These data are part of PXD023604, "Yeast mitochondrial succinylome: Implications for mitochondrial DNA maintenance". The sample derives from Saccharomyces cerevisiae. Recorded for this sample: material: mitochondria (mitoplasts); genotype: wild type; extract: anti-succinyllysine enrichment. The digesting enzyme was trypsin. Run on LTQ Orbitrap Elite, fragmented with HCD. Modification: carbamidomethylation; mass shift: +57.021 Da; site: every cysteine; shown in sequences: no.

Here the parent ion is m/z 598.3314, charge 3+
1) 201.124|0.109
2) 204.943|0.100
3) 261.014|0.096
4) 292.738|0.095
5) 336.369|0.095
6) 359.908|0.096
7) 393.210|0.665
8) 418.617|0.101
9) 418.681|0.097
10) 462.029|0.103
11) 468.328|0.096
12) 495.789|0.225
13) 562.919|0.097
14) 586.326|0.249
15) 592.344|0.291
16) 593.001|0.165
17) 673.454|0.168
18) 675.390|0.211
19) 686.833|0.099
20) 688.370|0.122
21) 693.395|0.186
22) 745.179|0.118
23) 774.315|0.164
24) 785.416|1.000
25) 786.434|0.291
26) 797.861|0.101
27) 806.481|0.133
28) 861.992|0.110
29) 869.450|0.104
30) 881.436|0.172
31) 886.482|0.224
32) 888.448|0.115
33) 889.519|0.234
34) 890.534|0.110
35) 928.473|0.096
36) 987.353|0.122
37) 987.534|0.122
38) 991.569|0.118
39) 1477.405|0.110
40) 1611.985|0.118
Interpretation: IHIK(succ)TLTTPNENALK
Conf.: low, 40%
Competing matches: none
Measured neutral mass: 1791.972 Da
Matched peaks:
- 393.210: y7(2+)
- 495.789: b8-18(2+)
- 592.344: b4
- 675.390: b5-18
- 688.370: y6
- 693.395: b5
- 785.416: y7
- 806.481: b6
- 869.450: y8-17
- 889.519: b7-18